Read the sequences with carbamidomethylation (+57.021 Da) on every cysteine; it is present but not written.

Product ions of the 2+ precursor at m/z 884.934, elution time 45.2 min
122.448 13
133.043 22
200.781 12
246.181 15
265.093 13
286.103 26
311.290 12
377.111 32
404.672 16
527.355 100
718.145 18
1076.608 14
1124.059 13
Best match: TDCVAM[+15.9949]ASNYIPAIVK (about even, 60%) / another sequence or form (about even, 40%)
Neutral mass: 1767.853 Da
Peak labels: immonium C(cam) = 133.043; y2 = 246.181; b3 = 377.111; y5 = 527.355

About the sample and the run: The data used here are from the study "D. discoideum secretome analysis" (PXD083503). Species sampled: Dictyostelium discoideum. For digestion, trypsin was used. Tandem mass spectra were obtained on Q Exactive.